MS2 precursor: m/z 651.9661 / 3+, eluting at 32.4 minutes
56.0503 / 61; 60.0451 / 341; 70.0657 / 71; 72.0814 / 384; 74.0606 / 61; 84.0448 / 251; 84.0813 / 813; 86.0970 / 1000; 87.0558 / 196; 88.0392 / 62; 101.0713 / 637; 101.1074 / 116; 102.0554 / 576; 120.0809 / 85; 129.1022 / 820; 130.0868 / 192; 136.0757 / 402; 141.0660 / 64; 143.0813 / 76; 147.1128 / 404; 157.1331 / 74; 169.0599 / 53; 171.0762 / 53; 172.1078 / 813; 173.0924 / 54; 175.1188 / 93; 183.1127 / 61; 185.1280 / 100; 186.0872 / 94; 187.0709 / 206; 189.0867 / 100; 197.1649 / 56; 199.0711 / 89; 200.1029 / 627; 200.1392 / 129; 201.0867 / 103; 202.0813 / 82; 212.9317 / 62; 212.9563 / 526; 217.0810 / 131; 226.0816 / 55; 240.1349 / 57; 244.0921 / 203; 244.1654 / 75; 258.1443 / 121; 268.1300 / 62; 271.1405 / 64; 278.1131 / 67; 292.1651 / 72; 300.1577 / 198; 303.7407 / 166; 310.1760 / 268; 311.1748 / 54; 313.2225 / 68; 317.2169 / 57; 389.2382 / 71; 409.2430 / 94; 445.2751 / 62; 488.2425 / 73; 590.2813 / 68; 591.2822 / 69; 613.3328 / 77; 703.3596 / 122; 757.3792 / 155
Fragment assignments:
m/z 147.1128: y(1)
m/z 74.0606: y(1)++
m/z 310.1760: y(2)
m/z 409.2430: y(3)
m/z 613.3328: y(5)
m/z 757.3792: y(7)
m/z 488.2425: b(5)
m/z 129.1022: y(1)-H2O
m/z 130.0868: y(1)-NH3
m/z 292.1651: y(2)-H2O
m/z 101.1074: a(1)
m/z 60.0451: Imm-S
m/z 72.0814: Imm-V
m/z 84.0448: Imm-E-H2O
m/z 84.0813: Imm-K-NH3
m/z 87.0558: Imm-N
m/z 102.0554: Imm-E
m/z 120.0809: Imm-F
m/z 136.0757: Imm-Y
ID: KSGNTYNESSEGSGFVYK
Confidence in the match: 0.90
Other candidates: none in contention
Monoisotopic mass: 1952.8752 Da; Error: +0.6 ppm; Share of listed intensity explained: 43%; Cleavages seen: 6 of 17; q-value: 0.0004; Order taken from the database: K1-T5, Y6-E11, G12-S13, G14-F15

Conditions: Source organism: Fructobacillus tropaeoli. Experimental condition: strain: CRL 2034; material: cell-free extract; medium: MRSf; time: 24 h growth; extract: size-exclusion chromatography selenium peak fraction, trypsin digest. Enzymatic digestion was performed using trypsin. Setup: Q Exactive HF, HCD.